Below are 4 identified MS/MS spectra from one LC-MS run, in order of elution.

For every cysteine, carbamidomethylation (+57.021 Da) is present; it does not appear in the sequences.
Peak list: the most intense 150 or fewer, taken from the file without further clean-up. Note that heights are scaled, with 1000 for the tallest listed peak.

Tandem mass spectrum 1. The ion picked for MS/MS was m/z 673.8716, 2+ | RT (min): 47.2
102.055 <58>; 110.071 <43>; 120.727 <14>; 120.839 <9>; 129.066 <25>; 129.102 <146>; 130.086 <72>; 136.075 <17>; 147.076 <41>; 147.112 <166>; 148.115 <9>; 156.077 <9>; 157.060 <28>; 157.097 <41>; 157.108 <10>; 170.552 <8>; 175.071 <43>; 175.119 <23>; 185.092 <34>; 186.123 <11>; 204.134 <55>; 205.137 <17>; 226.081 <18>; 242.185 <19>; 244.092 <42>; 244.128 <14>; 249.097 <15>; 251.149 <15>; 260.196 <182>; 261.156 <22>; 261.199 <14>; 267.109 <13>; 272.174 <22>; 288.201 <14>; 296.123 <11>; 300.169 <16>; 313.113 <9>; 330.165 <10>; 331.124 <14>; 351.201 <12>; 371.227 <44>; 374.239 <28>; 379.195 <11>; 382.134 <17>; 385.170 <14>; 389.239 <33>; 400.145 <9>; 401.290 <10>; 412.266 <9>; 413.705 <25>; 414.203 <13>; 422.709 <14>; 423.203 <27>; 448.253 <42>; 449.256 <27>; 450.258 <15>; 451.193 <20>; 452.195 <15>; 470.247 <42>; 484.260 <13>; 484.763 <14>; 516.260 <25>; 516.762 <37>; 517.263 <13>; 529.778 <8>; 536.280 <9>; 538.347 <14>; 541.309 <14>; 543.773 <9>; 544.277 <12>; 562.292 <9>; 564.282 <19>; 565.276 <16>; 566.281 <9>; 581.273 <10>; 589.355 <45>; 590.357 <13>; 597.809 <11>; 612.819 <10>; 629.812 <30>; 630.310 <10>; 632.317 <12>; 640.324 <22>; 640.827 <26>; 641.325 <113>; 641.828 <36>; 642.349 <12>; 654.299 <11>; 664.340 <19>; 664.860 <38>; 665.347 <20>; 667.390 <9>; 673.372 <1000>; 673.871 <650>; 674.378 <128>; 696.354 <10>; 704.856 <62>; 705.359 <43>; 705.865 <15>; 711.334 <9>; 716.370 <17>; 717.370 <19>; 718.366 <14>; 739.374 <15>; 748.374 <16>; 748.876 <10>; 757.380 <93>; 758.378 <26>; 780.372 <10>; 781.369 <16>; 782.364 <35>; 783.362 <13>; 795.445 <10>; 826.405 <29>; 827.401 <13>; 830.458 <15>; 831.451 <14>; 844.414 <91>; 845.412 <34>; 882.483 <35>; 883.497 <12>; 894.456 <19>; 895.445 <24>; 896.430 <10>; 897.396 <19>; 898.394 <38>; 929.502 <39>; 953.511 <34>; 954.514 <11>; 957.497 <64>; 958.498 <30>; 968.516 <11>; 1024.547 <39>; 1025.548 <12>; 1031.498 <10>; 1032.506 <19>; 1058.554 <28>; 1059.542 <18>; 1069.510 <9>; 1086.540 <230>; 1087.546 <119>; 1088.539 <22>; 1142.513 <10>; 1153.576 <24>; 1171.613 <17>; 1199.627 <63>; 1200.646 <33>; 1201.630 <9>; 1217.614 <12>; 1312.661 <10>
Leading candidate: RIAAETDSIELK as its M+1 isotope
Match probability: 0.99
Backbone bonds with an ion: 8 of 11
What each peak is: 102.055 = imm(E) | 129.102 = y1-H2O | 130.086 = y1-NH3 | 147.112 = y1 | 148.115 = y1 isotope | 242.185 = y2-H2O | 260.196 = y2 | 261.199 = y2 isotope | 330.165 = int SIE | 371.227 = y3-H2O | 379.195 = b7 2+ | 389.239 = y3 | 412.266 = b4 | 413.705 = b8-H2O 2+ | 414.203 = b8-H2O 2+ isotope | 422.709 = b8 2+ | 470.247 = b9-H2O 2+ | 541.309 = b5 | 543.773 = b10 2+ | 544.277 = b10 2+ isotope | 589.355 = y5 | 590.357 = y5 isotope | 642.349 = b6 | 664.860 = precursor-NH3 2+ | 673.372 = precursor 2+ | 673.871 = precursor 2+ isotope | 674.378 = precursor 2+ 2nd isotope | 739.374 = b7-H2O | 757.380 = b7 | 758.378 = b7 isotope | 826.405 = b8-H2O | 827.401 = b8-H2O isotope | 844.414 = b8 | 845.412 = b8 isotope | 929.502 = a9 | 957.497 = b9 | 958.498 = b9 isotope | 1069.510 = b10-NH3 | 1086.540 = b10 | 1087.546 = b10 isotope | 1171.613 = y11-H2O | 1199.627 = b11

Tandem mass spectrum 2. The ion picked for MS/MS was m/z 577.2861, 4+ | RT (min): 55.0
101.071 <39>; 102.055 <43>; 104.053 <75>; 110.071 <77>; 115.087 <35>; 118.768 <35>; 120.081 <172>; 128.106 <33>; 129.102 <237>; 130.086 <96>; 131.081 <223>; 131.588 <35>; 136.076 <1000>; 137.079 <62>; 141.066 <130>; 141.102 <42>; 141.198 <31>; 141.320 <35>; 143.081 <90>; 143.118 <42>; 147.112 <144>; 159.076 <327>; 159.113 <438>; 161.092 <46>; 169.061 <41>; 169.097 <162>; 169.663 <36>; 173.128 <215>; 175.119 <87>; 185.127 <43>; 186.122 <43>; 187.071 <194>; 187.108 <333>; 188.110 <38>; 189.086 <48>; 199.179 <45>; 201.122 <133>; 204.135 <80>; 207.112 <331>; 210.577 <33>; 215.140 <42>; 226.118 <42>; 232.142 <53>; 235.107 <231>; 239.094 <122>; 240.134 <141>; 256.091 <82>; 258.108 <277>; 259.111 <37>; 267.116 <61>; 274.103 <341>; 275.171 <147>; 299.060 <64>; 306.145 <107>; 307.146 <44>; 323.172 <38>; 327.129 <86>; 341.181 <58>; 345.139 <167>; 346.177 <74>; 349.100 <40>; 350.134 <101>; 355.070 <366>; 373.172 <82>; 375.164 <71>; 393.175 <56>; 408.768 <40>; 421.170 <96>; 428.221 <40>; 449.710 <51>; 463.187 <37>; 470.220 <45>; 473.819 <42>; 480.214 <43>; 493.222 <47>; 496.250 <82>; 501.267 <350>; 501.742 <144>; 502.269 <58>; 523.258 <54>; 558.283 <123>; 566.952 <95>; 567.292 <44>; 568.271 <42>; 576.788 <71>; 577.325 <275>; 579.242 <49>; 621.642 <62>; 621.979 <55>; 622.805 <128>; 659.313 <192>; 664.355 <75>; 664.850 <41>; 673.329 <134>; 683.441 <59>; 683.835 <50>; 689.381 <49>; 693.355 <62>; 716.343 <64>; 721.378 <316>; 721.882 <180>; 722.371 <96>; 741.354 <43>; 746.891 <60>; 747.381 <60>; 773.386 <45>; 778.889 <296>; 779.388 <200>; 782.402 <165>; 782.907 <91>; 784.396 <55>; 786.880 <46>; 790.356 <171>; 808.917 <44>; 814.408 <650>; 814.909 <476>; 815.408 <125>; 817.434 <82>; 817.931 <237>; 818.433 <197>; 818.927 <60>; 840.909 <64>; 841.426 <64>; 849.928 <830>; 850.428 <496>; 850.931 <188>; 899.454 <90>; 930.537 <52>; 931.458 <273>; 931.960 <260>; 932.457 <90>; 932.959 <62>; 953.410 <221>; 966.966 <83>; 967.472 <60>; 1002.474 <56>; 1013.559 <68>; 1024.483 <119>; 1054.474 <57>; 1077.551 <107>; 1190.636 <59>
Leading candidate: VSADAYAADGGHLM[Oxidation]LSTKPEAGK as its M+1 isotope
Match probability: 0.99
Backbone bonds with an ion: 16 of 22
What each peak is: 102.055 = imm(E) | 104.053 = imm(M) | 110.071 = imm(H) | 115.087 = int AA-CO | 129.102 = y1-H2O | 130.086 = y1-NH3 | 131.081 = int SA-CO | 136.076 = imm(Y) | 137.079 = imm(Y) isotope | 141.066 = int SA-H2O | 143.081 = int AA | 147.112 = y1 | 159.076 = int SA | 159.113 = a2 | 161.092 = int ST-CO | 169.097 = b2-H2O | 173.128 = int LS-CO | 186.122 = y2-H2O | 187.071 = int AD | 187.108 = b2 | 188.110 = b2 isotope | 189.086 = int ST | 201.122 = int LS | 204.135 = y2 | 207.112 = int AY-CO | 235.107 = int AY | 240.134 = b3-H2O | 256.091 = int SAD-H2O | 258.108 = int ADA | 259.111 = int ADA isotope | 274.103 = int SAD | 275.171 = y3 | 306.145 = int AYA | 307.146 = int AYA isotope | 345.139 = int SADA | 350.134 = int DAY | 373.172 = b4 | 421.170 = int ADAY | 501.267 = y5 | 502.269 = y5 isotope | 566.952 = y17 3+ | 664.355 = y12 2+ | 689.381 = y14-CH4SO 2+ | 721.378 = y14 2+ | 721.882 = y14 2+ isotope | 746.891 = y15-CH4SO 2+ | 778.889 = y15 2+ | 779.388 = y15 2+ isotope | 814.408 = y16 2+ | 814.909 = y16 2+ isotope | 815.408 = y16 2+ 2nd isotope | 817.434 = y8 | 817.931 = y17-CH4SO 2+ | 818.433 = y17-CH4SO 2+ isotope | 849.928 = y17 2+ | 850.428 = y17 2+ isotope | 850.931 = y17 2+ 2nd isotope | 899.454 = y18-CH4SO 2+ | 931.458 = y18 2+ | 931.960 = y18 2+ isotope | 932.457 = y18 2+ 2nd isotope | 932.959 = y18 2+ 3rd isotope | 966.966 = y19 2+ | 967.472 = y19 2+ isotope | 1013.559 = y10-CH4SO | 1024.483 = y20 2+ | 1077.551 = y10 | 1190.636 = y11

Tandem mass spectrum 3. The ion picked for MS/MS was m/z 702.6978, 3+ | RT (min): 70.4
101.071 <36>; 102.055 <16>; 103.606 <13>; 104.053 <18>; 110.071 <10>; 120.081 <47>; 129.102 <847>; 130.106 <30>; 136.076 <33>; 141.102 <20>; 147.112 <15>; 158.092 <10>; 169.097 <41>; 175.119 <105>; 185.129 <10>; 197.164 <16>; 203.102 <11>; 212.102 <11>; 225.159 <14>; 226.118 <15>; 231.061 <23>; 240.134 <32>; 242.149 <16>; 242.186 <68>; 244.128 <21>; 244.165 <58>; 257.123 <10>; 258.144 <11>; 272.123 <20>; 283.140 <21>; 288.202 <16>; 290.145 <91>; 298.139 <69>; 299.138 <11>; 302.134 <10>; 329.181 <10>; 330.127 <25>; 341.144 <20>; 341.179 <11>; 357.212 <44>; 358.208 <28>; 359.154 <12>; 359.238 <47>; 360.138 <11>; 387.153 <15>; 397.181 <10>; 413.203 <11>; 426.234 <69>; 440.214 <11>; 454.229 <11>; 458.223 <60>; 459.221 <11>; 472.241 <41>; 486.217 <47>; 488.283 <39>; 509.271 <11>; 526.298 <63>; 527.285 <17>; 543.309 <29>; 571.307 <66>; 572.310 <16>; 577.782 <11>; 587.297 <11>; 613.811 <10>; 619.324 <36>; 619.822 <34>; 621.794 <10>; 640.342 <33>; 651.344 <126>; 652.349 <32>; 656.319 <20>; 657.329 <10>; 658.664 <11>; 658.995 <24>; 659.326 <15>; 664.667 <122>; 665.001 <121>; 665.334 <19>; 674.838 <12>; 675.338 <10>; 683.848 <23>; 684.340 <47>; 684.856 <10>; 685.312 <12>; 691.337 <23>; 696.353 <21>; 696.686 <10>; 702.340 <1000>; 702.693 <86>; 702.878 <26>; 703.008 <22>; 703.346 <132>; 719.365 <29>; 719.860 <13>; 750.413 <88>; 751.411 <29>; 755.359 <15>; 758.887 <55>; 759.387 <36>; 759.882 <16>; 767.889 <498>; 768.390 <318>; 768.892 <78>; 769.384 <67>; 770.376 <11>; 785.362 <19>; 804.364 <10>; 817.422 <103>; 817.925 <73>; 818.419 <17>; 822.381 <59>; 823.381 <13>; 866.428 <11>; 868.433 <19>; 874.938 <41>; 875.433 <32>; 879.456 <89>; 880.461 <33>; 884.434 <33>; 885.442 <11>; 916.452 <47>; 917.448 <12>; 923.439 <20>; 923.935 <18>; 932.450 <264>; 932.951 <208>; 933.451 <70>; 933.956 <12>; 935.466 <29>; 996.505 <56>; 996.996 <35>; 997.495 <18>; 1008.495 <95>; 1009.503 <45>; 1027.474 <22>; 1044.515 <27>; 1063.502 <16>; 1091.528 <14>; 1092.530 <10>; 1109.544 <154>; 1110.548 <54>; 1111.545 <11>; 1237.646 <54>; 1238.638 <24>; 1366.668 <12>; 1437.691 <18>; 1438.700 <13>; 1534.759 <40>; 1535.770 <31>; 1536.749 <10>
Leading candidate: IKDDVPAEKTEEVYEALR as its M+1 isotope
Match probability: 0.99
Backbone bonds with an ion: 17 of 17
What each peak is: 102.055 = imm(E) | 136.076 = imm(Y) | 141.102 = int PA-CO | 158.092 = y1-NH3 | 169.097 = int PA | 175.119 = y1 | 185.129 = int AL | 225.159 = b2-NH3 | 231.061 = int DD | 240.134 = int EK-H2O | 242.186 = b2 | 244.128 = int KD | 258.144 = int EK | 288.202 = y2 | 298.139 = int PAE | 329.181 = int AEK | 330.127 = int DDV | 357.212 = b3 | 359.154 = int KDD | 359.238 = y3 | 360.138 = int TEE | 426.234 = int PAEK | 454.229 = b4-H2O | 458.223 = int KDDV | 472.241 = b4 | 488.283 = y4 | 527.285 = int PAEKT | 543.309 = a5 | 571.307 = b5 | 572.310 = b5 isotope | 613.811 = b11 2+ | 619.324 = y10 2+ | 619.822 = y10 2+ isotope | 651.344 = y5 | 652.349 = y5 isotope | 656.319 = int PAEKTE | 664.667 = y17 3+ | 665.001 = y17 3+ isotope | 665.334 = y17 3+ 2nd isotope | 674.838 = y11-H2O 2+ | 675.338 = y11-H2O 2+ isotope | 683.848 = y11 2+ | 696.353 = precursor-H2O 3+ | 696.686 = precursor-H2O 3+ isotope | 719.365 = y12 2+ | 719.860 = y12 2+ isotope | 750.413 = y6 | 751.411 = y6 isotope | 758.887 = y13-H2O 2+ | 759.387 = y13-H2O 2+ isotope | 759.882 = y13-H2O 2+ 2nd isotope | 767.889 = y13 2+ | 768.390 = y13 2+ isotope | 768.892 = y13 2+ 2nd isotope | 817.422 = y14 2+ | 817.925 = y14 2+ isotope | 818.419 = y14 2+ 2nd isotope | 866.428 = y15-NH3 2+ | 868.433 = b8 | 874.938 = y15 2+ | 875.433 = y15 2+ isotope | 879.456 = y7 | 880.461 = y7 isotope | 923.439 = y16-H2O 2+ | 923.935 = y16-H2O 2+ isotope | 932.450 = y16 2+ | 932.951 = y16 2+ isotope | 933.451 = y16 2+ 2nd isotope | 933.956 = y16 2+ 3rd isotope | 996.505 = y17 2+ | 1008.495 = y8 | 1009.503 = y8 isotope | 1091.528 = y9-H2O | 1092.530 = y9-H2O isotope | 1109.544 = y9 | 1110.548 = y9 isotope | 1111.545 = y9 2nd isotope | 1237.646 = y10 | 1534.759 = y13 | 1535.770 = y13 isotope

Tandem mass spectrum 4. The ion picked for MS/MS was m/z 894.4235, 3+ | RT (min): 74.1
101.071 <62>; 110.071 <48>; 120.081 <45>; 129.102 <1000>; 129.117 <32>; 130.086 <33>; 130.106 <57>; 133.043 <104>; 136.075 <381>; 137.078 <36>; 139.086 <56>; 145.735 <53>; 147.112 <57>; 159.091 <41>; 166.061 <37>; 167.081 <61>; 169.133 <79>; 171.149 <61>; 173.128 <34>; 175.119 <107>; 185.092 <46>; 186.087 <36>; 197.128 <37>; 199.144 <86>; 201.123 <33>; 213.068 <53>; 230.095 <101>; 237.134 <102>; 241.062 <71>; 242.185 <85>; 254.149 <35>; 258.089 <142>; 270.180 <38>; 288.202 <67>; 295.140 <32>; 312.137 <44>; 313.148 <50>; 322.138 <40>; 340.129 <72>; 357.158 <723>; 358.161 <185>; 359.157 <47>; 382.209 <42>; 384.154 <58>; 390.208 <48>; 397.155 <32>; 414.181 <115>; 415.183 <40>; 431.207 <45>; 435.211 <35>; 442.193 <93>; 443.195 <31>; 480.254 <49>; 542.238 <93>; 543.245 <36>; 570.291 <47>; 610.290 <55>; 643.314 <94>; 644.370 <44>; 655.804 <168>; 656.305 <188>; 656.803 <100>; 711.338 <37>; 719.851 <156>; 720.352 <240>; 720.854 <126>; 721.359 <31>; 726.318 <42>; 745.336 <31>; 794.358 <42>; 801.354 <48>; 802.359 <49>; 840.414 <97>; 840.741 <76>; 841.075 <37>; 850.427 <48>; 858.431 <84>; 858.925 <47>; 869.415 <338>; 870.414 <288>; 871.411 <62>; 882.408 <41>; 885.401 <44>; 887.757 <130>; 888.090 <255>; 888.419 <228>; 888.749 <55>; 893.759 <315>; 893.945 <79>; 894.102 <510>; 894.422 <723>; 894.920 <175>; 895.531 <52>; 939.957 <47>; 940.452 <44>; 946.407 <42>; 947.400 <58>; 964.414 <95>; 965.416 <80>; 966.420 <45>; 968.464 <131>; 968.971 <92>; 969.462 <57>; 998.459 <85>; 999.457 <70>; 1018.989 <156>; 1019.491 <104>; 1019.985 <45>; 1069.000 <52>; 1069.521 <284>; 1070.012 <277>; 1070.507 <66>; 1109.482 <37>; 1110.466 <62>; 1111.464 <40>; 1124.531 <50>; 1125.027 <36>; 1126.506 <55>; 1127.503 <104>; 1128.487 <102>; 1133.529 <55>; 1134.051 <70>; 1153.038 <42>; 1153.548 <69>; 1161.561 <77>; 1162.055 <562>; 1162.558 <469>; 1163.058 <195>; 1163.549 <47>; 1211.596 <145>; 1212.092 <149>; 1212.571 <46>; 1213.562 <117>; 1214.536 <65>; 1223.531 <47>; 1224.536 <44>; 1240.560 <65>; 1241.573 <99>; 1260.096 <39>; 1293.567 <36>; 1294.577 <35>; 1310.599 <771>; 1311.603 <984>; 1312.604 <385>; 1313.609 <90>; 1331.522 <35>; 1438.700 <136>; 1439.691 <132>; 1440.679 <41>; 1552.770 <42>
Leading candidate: CPVGQTTGYYIKPSQ[Deamidated]EPEYFTGR as its M+2 isotope
Match probability: 0.90
Backbone bonds with an ion: 19 of 22
From protein: phenylalanine--tRNA ligase (AXG93_3340s1210, A0A176VSH9)
Species: Marchantia polymorpha
What each peak is: 101.071 = imm(Q) | 120.081 = imm(F) | 133.043 = a1 | 136.075 = imm(Y) | 137.078 = imm(Y) isotope | 167.081 = int PS-H2O | 169.133 = int PV-CO | 175.119 = y1 | 185.092 = int PS | 186.087 = int GQ | 197.128 = int PV | 230.095 = a2 | 242.185 = int IK | 254.149 = int PVG | 258.089 = b2 | 322.138 = int TGY | 357.158 = b3 | 358.161 = b3 isotope | 382.209 = int PVGQ | 384.154 = int GYY | 414.181 = b4 | 415.183 = b4 isotope | 435.211 = y7 2+ | 480.254 = y4 | 542.238 = b5 | 543.245 = b5 isotope | 643.314 = y5 | 656.305 = y11 2+ | 656.803 = y11 2+ isotope | 711.338 = y12-H2O 2+ | 720.352 = y12 2+ | 720.854 = y12 2+ isotope | 721.359 = y12 2+ 2nd isotope | 726.318 = b7-H2O | 801.354 = b8 | 802.359 = b8 isotope | 840.414 = y22 3+ | 858.431 = y14 2+ | 858.925 = y14 2+ isotope | 869.415 = y7 | 870.414 = y7 isotope | 871.411 = y7 2nd isotope | 887.757 = precursor-H2O 3+ | 888.090 = precursor-NH3 3+ | 888.419 = precursor-NH3 3+ isotope | 888.749 = precursor-NH3 3+ 2nd isotope | 939.957 = y15 2+ | 940.452 = y15 2+ isotope | 946.407 = b9-H2O | 947.400 = b9-NH3 | 964.414 = b9 | 965.416 = b9 isotope | 966.420 = b9 2nd isotope | 968.464 = y16 2+ | 968.971 = y16 2+ isotope | 998.459 = y8 | 999.457 = y8 isotope | 1018.989 = y17 2+ | 1019.491 = y17 2+ isotope | 1019.985 = y17 2+ 2nd isotope | 1069.521 = y18 2+ | 1109.482 = b10-H2O | 1110.466 = b10-NH3 | 1111.464 = b10-NH3 isotope | 1124.531 = y19-H2O 2+ | 1125.027 = y19-H2O 2+ isotope | 1127.503 = b10 | 1133.529 = y19 2+ | 1153.038 = y20-H2O 2+ | 1153.548 = y20-NH3 2+ | 1162.055 = y20 2+ | 1162.558 = y20 2+ isotope | 1163.058 = y20 2+ 2nd isotope | 1211.596 = y21 2+ | 1212.092 = y21 2+ isotope | 1212.571 = a11 | 1214.536 = y10 | 1223.531 = b11-NH3 | 1224.536 = b11-NH3 isotope | 1240.560 = b11 | 1241.573 = b11 isotope | 1260.096 = y22 2+ | 1293.567 = y11-H2O | 1294.577 = y11-H2O isotope | 1311.603 = y11 | 1312.604 = y11 isotope | 1313.609 = y11 2nd isotope | 1552.770 = b14

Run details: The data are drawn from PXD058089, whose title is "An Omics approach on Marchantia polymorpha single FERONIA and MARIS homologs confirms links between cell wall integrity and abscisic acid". The analysed material came from Marchantia polymorpha. The study compares Marchantia polymorpha knock-down mutants of the FERONIA homolog (Mpfer-1) and the MARIS homolog (Mpmri-1) with wild-type Tak-1 and Tak-2 by transcriptomics and proteomics. It asks how these cell wall integrity components regulate defense and abscisic acid responses. Conditions of this sample: run type: fraction series; material: thallus with rhizoids; pooled conditions: Tak-1, Tak-2, Mpfer-1, Mpmri-1; extract: strong cation exchange fractionation; fraction: SCX fraction 8. Proteolysis: trypsin. Acquisition: HCD on Q Exactive Plus.